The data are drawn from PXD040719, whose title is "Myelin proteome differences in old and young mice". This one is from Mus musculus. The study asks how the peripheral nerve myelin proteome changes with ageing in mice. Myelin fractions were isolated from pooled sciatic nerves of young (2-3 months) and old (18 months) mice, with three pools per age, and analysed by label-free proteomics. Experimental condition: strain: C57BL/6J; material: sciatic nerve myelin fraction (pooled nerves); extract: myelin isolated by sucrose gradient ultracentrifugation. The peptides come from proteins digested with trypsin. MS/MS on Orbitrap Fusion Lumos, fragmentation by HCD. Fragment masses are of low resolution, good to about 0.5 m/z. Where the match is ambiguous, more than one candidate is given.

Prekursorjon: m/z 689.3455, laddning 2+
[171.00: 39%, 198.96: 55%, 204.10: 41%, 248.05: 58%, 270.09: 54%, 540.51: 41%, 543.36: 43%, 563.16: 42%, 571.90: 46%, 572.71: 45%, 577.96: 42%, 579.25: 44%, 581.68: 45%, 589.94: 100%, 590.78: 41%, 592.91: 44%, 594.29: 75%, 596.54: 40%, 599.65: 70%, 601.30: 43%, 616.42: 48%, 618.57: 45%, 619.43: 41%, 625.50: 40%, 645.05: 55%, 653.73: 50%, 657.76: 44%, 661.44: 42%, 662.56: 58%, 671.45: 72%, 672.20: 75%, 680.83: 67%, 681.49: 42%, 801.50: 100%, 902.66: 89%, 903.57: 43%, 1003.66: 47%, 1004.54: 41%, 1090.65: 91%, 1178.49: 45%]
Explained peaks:
  801.50 y7
  1090.65 y10
  902.66 y8
  599.65 y5
  680.83 prec-H2O++
  248.05 y2
  1003.66 y9
  581.68 y11++
  903.57 y8 iso1
Suggested sequence: ESASTTTTTHITK
Confidence: very high, 99%
Calculated mass: 1376.6783 Da; Precursor mass error: -1.4 ppm; Share of listed intensity explained: 28%; Bonds covered: 7 of 12; Protein match: Band 4.1-like protein 2 (Epb41l2, O70318); Taxon: Mus musculus; Cleavage: one end was not made by the enzyme; Order taken from the database: E1-S2, T9-I11, T12-K13